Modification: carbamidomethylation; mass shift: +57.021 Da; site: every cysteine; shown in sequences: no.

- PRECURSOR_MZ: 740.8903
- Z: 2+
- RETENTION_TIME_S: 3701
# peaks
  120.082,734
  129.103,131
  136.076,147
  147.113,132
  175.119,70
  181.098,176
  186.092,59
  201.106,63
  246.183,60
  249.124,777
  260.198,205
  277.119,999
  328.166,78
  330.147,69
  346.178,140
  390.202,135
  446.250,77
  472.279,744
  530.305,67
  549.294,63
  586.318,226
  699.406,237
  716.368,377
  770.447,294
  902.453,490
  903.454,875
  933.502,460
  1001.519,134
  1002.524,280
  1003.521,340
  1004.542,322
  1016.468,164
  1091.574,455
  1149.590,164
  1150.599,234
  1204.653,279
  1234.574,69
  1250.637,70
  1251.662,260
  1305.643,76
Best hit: FELSAYALNPDIK
Reliability: confident
PTMs: none
Elemental formula: C69H105N15O21
Monoisotopic mass: 1479.7609 Da
Cleavages seen: 10 of 12
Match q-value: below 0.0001
Protein match: Argininosuccinate synthase (argG, Q57FU2)
Peak labels: 120.082 (F immonium); 129.103 (y_1-18); 136.076 (Y immonium); 147.113 (y_1); 249.124 (a_2); 260.198 (y_2); 277.119 (b_2); 390.202 (b_3); 472.279 (y_4); 586.318 (y_5); 699.406 (y_6); 770.447 (y_7); 933.502 (y_8); 1004.542 (y_9); 1091.574 (y_10); 1204.653 (y_11)

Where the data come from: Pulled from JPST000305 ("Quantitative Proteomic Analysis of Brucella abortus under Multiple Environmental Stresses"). Taxonomy: Brucella abortus. Recorded for this sample: strain: 104-M; material: cells. Digestion enzyme: trypsin. MS instrument: Q Exactive.